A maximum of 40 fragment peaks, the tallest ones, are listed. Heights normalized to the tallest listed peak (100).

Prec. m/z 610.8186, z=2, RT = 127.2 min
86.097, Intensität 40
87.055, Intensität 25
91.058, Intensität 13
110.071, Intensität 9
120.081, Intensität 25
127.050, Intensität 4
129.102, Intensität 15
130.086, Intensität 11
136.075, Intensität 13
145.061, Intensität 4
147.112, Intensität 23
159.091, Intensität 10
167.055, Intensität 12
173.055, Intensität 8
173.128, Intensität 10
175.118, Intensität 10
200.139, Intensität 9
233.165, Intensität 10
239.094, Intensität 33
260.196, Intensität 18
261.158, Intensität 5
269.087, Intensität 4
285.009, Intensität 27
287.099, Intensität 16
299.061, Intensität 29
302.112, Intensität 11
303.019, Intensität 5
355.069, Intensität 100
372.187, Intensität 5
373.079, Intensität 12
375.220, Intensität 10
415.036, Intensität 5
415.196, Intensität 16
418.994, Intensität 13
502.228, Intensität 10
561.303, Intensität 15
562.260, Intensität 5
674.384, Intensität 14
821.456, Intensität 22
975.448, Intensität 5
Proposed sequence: GDNLFIWDIK - 0.99
Elemental formula: C58H85N13O16
Calculated monoisotopic mass: 1219.6237 Da
Precursor mass error: -0.9 ppm
Share of listed intensity explained: 44%
Organism: Mytilus edulis
Neutral mass: 1219.623 Da
Order not shown by the fragments: G1-D2
Fragment annotation:
imm L/I: 86.097
imm N: 87.055
imm F: 120.081
y1-H2O: 129.102
y1-NH3: 130.086
a2: 145.061
y1: 147.112
imm W: 159.091
b2: 173.055
y2: 260.196
b3-H2O: 269.087
b3: 287.099
y3: 375.220
internal-IWD: 415.196
y4: 561.303
internal-FIWD: 562.260
y5: 674.384
y6: 821.456

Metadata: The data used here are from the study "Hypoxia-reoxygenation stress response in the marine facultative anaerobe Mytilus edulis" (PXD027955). In terms of species, the sample is from Mytilus edulis. Sample details: material: digestive gland mitochondria; extract: phosphoprotein enrichment; treatment: hypoxia-reoxygenation (10 min anoxia, 15 min reoxygenation). Protease for the digest: trypsin. Data were collected on Q Exactive.